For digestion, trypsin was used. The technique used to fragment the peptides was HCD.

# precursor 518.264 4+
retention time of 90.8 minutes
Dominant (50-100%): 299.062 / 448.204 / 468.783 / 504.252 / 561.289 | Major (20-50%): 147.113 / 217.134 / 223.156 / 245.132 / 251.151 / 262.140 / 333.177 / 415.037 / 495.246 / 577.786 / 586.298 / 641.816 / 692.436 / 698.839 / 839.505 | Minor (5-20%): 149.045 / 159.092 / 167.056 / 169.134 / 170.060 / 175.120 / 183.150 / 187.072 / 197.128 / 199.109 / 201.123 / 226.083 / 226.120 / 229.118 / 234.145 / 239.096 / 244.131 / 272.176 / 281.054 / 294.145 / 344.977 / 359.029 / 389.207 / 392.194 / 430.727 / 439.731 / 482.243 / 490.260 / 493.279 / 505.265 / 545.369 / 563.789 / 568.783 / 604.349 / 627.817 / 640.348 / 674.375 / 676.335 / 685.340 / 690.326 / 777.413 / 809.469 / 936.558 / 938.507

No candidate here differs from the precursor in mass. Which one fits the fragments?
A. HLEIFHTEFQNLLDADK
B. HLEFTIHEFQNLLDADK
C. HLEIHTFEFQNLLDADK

A, that is, HLEIFHTEFQNLLDADK. Matched ions (b and y): 16 for A, 12 for B and 13 for C.

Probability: 0.99
Annotated peaks: y5 561.289 | y4 448.204 | b8 2+ 504.252 | b9 2+ 577.786 | y3 333.177 | b10 2+ 641.816 | b2 251.151 | y2 262.140 | y1 147.113 | b8-H2O 2+ 495.246 | b11 2+ 698.839 | a2 223.156 | b11-NH3 2+ 690.326 | b7 2+ 439.731 | b9-H2O 2+ 568.783 | b5 640.348 | internal LD 229.118 | b7-H2O 2+ 430.727 | y6 674.375 | internal LD-CO 201.123 | b6 777.413 | b6 2+ 389.207 | y2-H2O 244.131 | b4 493.279 | internal DA 187.072